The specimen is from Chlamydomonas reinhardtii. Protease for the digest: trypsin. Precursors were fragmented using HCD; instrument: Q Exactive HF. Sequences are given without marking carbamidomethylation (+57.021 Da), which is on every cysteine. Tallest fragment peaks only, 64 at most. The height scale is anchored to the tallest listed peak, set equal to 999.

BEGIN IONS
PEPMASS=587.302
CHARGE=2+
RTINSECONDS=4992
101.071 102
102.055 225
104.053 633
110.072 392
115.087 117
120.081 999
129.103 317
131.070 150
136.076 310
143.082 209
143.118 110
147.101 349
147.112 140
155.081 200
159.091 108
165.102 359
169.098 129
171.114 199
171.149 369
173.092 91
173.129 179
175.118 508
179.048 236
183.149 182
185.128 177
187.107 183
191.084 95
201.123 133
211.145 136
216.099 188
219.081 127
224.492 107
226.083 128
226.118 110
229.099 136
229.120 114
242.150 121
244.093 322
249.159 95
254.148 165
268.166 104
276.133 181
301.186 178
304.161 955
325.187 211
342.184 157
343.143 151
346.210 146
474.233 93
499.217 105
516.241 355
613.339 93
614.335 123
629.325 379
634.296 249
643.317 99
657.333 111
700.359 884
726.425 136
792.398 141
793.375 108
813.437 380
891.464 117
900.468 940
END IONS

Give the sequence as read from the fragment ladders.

At charge 2+, a precursor m/z of 587.302 gives a neutral mass of 1172.589 Da.

y-ion ladder, read starting at the C-terminus, from H2O plus a proton (19.018):
y1 175.118: +156.100 = R
y2 304.161: +129.043 = E
y4 516.241: +212.080 = tentatively D + P, order unknown
y5 629.325: +113.084 = L/I
y6 700.359: +71.034 = A
y7 813.437: +113.078 = L/I
y8 900.468: +87.031 = S
What is left from the last y ion to MH+: 273.13 = tentatively C(+57.02) + L/I, or S + W, order unknown

Here is the b series, read from the N-terminus and starting from a proton (1.007):
b2 143.082: +142.075 = maybe A + A
b? 474.233: +331.151 = a gap, not read here

b 143.082 plus y 900.468 differs from the neutral mass plus two protons by 131.05 = M

From these steps alone: <142.075>MSLAL<212.080>ER. L = Leu or Ile.

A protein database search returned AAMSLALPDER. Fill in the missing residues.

The gap of 142.075 is AA, calculated 142.074.
The gap of 212.080 is PD, calculated 212.080.
The whole peptide comes to 1172.586 Da, against 1172.589 measured.

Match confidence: 0.99
Fragment assignments:
- y2, 304.161
- y8, 900.468
- y6, 700.359
- imm M, 104.053
- y1, 175.118
- y7, 813.437
- y5, 629.325
- y4, 516.241
- imm E, 102.055
- b2, 143.082
- b4-H2O, 343.143
- a2, 115.087
- y4-NH3, 499.217
- b5, 474.233